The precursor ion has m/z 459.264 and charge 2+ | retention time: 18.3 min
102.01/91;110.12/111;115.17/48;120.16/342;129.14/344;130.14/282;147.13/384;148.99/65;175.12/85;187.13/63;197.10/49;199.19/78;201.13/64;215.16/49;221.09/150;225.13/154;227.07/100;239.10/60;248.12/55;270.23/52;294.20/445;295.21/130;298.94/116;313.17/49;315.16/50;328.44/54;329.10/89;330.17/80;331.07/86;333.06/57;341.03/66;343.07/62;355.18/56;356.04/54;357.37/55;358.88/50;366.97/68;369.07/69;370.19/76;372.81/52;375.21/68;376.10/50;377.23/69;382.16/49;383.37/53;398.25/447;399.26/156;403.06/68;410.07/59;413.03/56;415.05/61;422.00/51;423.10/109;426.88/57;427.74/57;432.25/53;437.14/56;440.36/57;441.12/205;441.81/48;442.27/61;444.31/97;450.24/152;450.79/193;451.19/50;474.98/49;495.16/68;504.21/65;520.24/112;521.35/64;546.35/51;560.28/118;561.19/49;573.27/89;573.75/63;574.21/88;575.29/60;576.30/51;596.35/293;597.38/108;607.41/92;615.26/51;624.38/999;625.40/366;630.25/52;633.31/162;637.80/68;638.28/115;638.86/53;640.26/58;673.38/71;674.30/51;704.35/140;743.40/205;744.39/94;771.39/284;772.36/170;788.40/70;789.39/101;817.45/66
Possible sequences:
* RLQPEFK [fairly high]
Explained intensity: 44%
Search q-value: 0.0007
Protein: Antiviral innate immune response receptor RIG-I (RIGI, O95786)
Position in protein: 109-115
Order not fixed by the main ion series: R1-L2
Peak labels: 120.16 [Imm-F] | 129.14 [a1] | 147.13 [y1] | 270.23 [b2] | 294.20 [y2] | 370.19 [a3] | 398.25 [b3] | 399.26 [b3 iso1] | 423.10 [y3] | 450.24 [parent-H2O(2+)] | 520.24 [y4] | 596.35 [a5] | 607.41 [b5-NH3] | 624.38 [b5] | 625.40 [b5 iso1] | 743.40 [y6-H2O or a6] | 771.39 [b6] | 772.36 [b6 iso1]

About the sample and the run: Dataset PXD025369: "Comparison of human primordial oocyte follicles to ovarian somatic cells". Sample origin: Homo sapiens. The sample: clinical group: ovarian surgery patients. Proteins were digested with trypsin. The spectra come from Orbitrap Eclipse, and fragmentation was by HCD. Fragment m/z values are accurate only to about 0.5.